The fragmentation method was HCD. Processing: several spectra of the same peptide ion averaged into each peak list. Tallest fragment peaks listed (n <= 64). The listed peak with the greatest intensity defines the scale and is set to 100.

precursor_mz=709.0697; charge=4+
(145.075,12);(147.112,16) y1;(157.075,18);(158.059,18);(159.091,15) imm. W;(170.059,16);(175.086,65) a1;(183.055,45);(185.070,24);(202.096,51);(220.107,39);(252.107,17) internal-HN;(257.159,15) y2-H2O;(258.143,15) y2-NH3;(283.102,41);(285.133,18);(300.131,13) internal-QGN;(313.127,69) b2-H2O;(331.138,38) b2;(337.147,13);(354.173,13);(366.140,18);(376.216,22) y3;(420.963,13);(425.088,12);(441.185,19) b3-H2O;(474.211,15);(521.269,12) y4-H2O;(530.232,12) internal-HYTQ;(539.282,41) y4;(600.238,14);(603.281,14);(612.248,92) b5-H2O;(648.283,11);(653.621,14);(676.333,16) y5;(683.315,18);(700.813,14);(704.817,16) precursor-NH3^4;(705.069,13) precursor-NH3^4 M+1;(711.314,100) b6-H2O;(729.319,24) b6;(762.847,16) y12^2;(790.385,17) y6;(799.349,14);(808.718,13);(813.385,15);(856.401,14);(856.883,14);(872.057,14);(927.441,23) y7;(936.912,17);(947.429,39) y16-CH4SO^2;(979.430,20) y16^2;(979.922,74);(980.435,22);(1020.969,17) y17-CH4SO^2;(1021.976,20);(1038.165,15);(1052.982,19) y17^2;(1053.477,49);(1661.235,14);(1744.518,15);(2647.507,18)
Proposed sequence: W(+15.99)QQGNVFSC(+57.02)SVM(+15.99)HEALHNHYTQK (favoured) / W(+15.99)QQGNVFSC(+57.02)SVMH(+15.99)EALHNHYTQK (outside chance)
The doubt is over which residue is modified.